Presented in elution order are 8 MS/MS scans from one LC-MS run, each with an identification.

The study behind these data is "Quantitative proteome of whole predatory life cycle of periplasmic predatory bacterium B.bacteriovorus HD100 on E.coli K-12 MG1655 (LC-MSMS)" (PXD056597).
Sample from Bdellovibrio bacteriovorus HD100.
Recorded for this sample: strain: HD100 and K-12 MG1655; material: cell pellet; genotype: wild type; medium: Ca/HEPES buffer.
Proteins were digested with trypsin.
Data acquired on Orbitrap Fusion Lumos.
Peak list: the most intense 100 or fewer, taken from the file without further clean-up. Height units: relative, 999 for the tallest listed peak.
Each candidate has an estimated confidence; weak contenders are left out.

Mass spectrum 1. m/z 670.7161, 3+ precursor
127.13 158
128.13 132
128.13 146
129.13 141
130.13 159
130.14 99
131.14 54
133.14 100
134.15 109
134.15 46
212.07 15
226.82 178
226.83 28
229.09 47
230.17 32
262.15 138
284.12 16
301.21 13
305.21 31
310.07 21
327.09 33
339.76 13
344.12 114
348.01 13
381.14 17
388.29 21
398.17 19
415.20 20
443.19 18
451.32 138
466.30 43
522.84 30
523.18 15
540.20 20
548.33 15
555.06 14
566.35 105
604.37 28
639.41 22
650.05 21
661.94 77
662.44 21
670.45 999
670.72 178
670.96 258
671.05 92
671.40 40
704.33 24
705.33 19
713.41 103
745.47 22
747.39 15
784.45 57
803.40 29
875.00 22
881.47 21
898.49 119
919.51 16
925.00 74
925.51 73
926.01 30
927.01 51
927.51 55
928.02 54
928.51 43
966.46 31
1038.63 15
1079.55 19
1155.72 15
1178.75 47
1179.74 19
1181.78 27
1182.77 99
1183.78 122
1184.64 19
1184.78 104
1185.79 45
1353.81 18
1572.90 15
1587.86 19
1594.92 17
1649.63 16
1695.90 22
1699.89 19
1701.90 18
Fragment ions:
mz,ion
262.15,y2
704.33,y7
803.40,y8
966.46,y9
1079.55,y10
466.30,b3^2
522.84,b4^2
604.37,b5^2
875.00,b11^2
670.72,precursor^3
305.21,intact tag
127.13,tag reporter
128.13,tag reporter
128.13,tag reporter
129.13,tag reporter
130.13,tag reporter
130.14,tag reporter
131.14,tag reporter
133.14,tag reporter
134.15,tag reporter
134.15,tag reporter
671.05,precursor^3 iso1
705.33,y7 iso1
First choice: (+304.21)-GK(+304.21)HLYVGNVGDSR 90%
PTMs: a TMTpro tag on the N-terminus and a TMTpro tag on K2; Matched intensity: 33%; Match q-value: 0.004; Protein's organism: Bdellovibrio bacteriovorus

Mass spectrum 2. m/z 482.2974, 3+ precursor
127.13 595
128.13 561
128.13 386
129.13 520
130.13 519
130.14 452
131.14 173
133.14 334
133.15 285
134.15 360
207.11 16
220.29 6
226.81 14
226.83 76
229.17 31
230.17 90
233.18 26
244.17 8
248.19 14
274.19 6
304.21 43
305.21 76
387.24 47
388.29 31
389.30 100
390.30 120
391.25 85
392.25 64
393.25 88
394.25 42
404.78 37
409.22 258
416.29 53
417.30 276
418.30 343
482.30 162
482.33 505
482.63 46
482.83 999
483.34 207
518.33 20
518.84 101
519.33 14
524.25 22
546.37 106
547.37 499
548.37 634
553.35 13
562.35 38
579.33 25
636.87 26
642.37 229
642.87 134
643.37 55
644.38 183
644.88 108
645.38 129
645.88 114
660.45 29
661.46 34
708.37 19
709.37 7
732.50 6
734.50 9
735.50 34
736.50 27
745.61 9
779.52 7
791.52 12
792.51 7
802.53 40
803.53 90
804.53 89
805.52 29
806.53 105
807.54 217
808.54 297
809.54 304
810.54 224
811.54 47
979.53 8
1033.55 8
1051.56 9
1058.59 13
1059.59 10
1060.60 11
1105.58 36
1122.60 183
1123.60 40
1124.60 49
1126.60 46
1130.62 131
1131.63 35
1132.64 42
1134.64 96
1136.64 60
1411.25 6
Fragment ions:
mz,ion
409.22,y3
524.25,y4
708.37,y6
404.78,b2^2
518.84,b4^2
562.35,b5^2
791.52,b2-NH3
553.35,b5-H2O^2
482.30,precursor^3
305.21,intact tag
127.13,tag reporter
128.13,tag reporter
128.13,tag reporter
129.13,tag reporter
130.13,tag reporter
130.14,tag reporter
131.14,tag reporter
133.14,tag reporter
133.15,tag reporter
134.15,tag reporter
482.63,precursor^3 iso1
519.33,b4^2 iso1
709.37,y6 iso1
First choice: (+304.21)-K(+304.21)AIDSFR 90%
PTMs: a TMTpro tag on the N-terminus and a TMTpro tag on K1; Matched intensity: 39%; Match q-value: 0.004; Protein's organism: Bdellovibrio bacteriovorus

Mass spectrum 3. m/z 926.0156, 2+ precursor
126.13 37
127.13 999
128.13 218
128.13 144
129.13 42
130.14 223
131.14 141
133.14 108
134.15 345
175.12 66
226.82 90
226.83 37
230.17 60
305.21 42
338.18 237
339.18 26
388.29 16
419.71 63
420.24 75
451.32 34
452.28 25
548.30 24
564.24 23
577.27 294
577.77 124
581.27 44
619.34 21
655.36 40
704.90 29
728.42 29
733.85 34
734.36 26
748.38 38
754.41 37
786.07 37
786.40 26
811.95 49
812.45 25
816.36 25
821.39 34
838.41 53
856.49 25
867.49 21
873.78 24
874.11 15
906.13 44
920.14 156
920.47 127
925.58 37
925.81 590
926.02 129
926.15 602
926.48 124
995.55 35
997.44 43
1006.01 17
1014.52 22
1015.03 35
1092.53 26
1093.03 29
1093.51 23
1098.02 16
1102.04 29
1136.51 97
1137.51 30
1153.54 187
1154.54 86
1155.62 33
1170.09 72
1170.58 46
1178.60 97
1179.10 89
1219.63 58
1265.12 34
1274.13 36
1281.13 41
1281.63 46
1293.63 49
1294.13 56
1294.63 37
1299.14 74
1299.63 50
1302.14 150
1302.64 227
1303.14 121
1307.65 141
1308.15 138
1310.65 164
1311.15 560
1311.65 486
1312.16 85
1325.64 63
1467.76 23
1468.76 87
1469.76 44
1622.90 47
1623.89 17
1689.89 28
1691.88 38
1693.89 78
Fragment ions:
mz,ion
451.32,y1
728.42,y3
856.49,y4
452.28,b1
754.41,b4
867.49,b5
995.55,b6
1219.63,b8-H2O
926.02,precursor^2
305.21,intact tag
126.13,tag reporter
127.13,tag reporter
128.13,tag reporter
128.13,tag reporter
129.13,tag reporter
130.14,tag reporter
131.14,tag reporter
133.14,tag reporter
134.15,tag reporter
First choice: (+304.21)-FNSTLQQNYK(+304.21) 90%
PTMs: a TMTpro tag on the N-terminus and a TMTpro tag on K10; Matched intensity: 27%; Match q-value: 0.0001; Protein's organism: Bdellovibrio bacteriovorus
Probably co-isolated: (+304.21)-DQAEK(+304.21)EVVDWETRNEYR, charge 3, m/z 925.81; its peaks: y1 175.12, y2 338.18, b2 548.30, y4 581.27, b3 619.34, b4 748.38, y6 838.41, y8 1153.54

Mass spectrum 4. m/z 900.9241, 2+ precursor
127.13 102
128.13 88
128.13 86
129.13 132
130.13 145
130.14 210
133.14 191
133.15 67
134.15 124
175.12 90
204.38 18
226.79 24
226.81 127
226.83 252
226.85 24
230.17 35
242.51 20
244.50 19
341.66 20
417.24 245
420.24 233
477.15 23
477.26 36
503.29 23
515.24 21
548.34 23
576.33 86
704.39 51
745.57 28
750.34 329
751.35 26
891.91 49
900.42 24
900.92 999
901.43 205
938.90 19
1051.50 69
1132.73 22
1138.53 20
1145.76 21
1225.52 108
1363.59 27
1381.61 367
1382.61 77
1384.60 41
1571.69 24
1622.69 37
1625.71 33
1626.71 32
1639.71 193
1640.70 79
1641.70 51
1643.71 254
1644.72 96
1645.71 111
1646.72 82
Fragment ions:
mz,ion
175.12,y1
417.24,y3
750.34,y6
1225.52,y11
1381.61,y13
420.24,b1
477.26,b2
576.33,b3
704.39,b5
1051.50,b8
1138.53,b9
1384.60,b11
515.24,y4-NH3
1363.59,y13-H2O
548.34,a3
891.91,precursor-H2O^2
900.92,precursor^2
127.13,tag reporter
128.13,tag reporter
128.13,tag reporter
129.13,tag reporter
130.13,tag reporter
130.14,tag reporter
133.14,tag reporter
133.15,tag reporter
134.15,tag reporter
751.35,y6 iso1
901.43,precursor^2 iso1
1382.61,y13 iso1
First choice: (+304.21)-DGVGATMDSMDLER 99%
PTMs: a TMTpro tag on the N-terminus; Matched intensity: 71%; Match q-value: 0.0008; Protein's organism: Bdellovibrio bacteriovorus

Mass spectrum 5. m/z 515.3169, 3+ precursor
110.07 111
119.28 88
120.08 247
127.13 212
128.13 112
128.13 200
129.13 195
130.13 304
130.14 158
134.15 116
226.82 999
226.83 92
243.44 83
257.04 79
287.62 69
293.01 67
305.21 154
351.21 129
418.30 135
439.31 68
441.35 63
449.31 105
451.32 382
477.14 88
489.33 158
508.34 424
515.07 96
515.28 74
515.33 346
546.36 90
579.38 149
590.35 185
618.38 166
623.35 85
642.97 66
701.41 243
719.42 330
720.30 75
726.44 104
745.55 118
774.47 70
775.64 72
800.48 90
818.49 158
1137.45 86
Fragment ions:
mz,ion
451.32,y1
508.34,y2
579.38,y3
726.44,y4
418.30,b1
489.33,b2
618.38,b3
719.42,b4
818.49,b5
701.41,b4-H2O
800.48,b5-H2O
120.08,imm F
305.21,intact tag
127.13,tag reporter
128.13,tag reporter
128.13,tag reporter
129.13,tag reporter
130.13,tag reporter
130.14,tag reporter
134.15,tag reporter
First choice: (+304.21)-LAETVFAGK(+304.21) 99%
PTMs: a TMTpro tag on the N-terminus and a TMTpro tag on K9; Matched intensity: 54%; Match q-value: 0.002; Protein's organism: Bdellovibrio bacteriovorus

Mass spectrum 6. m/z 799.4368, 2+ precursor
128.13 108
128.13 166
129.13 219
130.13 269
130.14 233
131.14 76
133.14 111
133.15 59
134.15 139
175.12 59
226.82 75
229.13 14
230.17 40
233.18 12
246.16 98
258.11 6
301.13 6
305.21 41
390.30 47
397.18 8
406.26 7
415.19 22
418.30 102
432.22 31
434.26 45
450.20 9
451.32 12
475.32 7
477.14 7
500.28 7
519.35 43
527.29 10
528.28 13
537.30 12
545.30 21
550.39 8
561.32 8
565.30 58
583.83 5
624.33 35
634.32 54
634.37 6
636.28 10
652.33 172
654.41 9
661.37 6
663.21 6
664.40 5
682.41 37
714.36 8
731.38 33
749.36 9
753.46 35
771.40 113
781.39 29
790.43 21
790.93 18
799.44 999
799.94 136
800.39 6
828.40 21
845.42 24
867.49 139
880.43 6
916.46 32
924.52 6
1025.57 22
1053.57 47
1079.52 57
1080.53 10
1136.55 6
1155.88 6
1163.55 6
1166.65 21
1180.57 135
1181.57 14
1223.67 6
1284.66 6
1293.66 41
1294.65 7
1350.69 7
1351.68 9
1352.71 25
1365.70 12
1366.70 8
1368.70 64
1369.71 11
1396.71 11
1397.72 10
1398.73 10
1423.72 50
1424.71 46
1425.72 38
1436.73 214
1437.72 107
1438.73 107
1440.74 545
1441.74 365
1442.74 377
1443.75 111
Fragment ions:
mz,ion
175.12,y1
246.16,y2
432.22,y4
545.30,y5
731.38,y6
845.42,y7
916.46,y8
1079.52,y9
1180.57,y10
418.30,b1
519.35,b2
682.41,b3
867.49,b5
1053.57,b6
1166.65,b7
1223.67,b8
1352.71,b9
229.13,y2-NH3
415.19,y4-NH3
527.29,y5-H2O
528.28,y5-NH3
714.36,y6-NH3
828.40,y7-NH3
1163.55,y10-NH3
664.40,b3-H2O
390.30,a1
654.41,a3
1025.57,a6
790.43,precursor-H2O^2
799.44,precursor^2
258.11,int GEA
450.20,int TYAN
305.21,intact tag
128.13,tag reporter
128.13,tag reporter
129.13,tag reporter
130.13,tag reporter
130.14,tag reporter
131.14,tag reporter
133.14,tag reporter
133.15,tag reporter
134.15,tag reporter
799.94,precursor^2 iso1
1080.53,y9 iso1
1181.57,y10 iso1
First choice: (+304.21)-LTYANWIGEAR 99%
PTMs: a TMTpro tag on the N-terminus; Matched intensity: 55%; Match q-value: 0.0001; Protein's organism: Bdellovibrio bacteriovorus

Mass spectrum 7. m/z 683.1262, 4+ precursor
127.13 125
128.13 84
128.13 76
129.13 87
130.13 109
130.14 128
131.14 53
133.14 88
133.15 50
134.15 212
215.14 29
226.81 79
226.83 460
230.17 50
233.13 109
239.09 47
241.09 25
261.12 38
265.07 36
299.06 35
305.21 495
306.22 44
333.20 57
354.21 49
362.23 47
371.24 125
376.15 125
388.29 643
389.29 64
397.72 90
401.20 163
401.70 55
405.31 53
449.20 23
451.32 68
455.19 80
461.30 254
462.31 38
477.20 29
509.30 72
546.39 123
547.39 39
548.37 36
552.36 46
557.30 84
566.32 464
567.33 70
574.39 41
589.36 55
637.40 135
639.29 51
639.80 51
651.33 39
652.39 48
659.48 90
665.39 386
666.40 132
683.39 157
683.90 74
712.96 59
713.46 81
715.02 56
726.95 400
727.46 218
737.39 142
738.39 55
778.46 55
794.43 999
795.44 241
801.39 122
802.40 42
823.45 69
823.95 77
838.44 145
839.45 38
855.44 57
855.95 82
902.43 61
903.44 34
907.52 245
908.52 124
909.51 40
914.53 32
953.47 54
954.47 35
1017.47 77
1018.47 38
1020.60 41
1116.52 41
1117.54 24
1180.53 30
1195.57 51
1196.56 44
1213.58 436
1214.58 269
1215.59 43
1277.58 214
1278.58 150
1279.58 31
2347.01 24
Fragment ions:
mz,ion
371.24,y3
557.30,y5
801.39,y7
401.20,y7^2
902.43,y8
1017.47,y9
1180.53,y10
1277.58,y11
639.29,y11^2
855.44,y12^2
362.23,b1
509.30,b2
566.32,b3
665.39,b4
794.43,b5
907.52,b6
1020.60,b7
726.95,b8^2
914.53,b11^2
354.21,y3-NH3
737.39,y7-CH4SO
838.44,y8-CH4SO
953.47,y9-CH4SO
1116.52,y10-CH4SO
1213.58,y11-CH4SO
823.45,y12-CH4SO^2
637.40,a4
233.13,int PY-CO
261.12,int PY
376.15,int PYD
477.20,int PYDT
546.39,int LK(+304.21)
659.48,int LLK(+304.21)
305.21,intact tag
127.13,tag reporter
128.13,tag reporter
128.13,tag reporter
129.13,tag reporter
130.13,tag reporter
130.14,tag reporter
131.14,tag reporter
133.14,tag reporter
133.15,tag reporter
134.15,tag reporter
306.22,intact tag iso1
401.70,y7^2 iso1
547.39,int LK(+304.21) iso1
567.33,b3 iso1
639.80,y11^2 iso1
666.40,b4 iso1
727.46,b8^2 iso1
738.39,y7-CH4SO iso1
795.44,b5 iso1
802.40,y7 iso1
823.95,y12-CH4SO^2 iso1
839.45,y8-CH4SO iso1
855.95,y12^2 iso1
903.44,y8 iso1
908.52,b6 iso1
954.47,y9-CH4SO iso1
1018.47,y9 iso1
1214.58,y11-CH4SO iso1
1215.59,y11-CH4SO iso2
1278.58,y11 iso1
1279.58,y11 iso2
First choice: (+304.21)-GFGVELLK(+304.21)PYDTPM(+15.99)GEPVR 99%
PTMs: a TMTpro tag on the N-terminus, a TMTpro tag on K8 and oxidation on M14; Matched intensity: 74%; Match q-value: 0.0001; Protein's organism: Bdellovibrio bacteriovorus

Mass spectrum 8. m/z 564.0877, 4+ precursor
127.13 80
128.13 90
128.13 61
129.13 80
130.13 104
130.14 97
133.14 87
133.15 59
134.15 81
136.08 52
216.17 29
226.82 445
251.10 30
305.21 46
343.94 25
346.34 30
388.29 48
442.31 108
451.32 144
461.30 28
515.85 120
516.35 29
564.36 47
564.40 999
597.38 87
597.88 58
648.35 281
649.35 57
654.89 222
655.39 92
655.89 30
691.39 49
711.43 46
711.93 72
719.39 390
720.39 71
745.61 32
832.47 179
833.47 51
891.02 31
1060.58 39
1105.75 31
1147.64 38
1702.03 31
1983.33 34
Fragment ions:
mz,ion
451.32,y1
442.31,y2^2
515.85,y3^2
597.38,y4^2
654.89,y5^2
711.43,y6^2
648.35,b3
719.39,b4
832.47,b5
1060.58,b7
691.39,a4
136.08,imm Y
305.21,intact tag
127.13,tag reporter
128.13,tag reporter
128.13,tag reporter
129.13,tag reporter
130.13,tag reporter
130.14,tag reporter
133.14,tag reporter
133.15,tag reporter
134.15,tag reporter
516.35,y3^2 iso1
597.88,y4^2 iso1
649.35,b3 iso1
655.39,y5^2 iso1
711.93,y6^2 iso1
720.39,b4 iso1
833.47,b5 iso1
First choice: (+304.21)-LDDAIIDYFK(+304.21)K(+304.21) 99%
PTMs: a TMTpro tag on the N-terminus, a TMTpro tag on K10 and a TMTpro tag on K11; Matched intensity: 61%; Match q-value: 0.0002; Protein's organism: Bdellovibrio bacteriovorus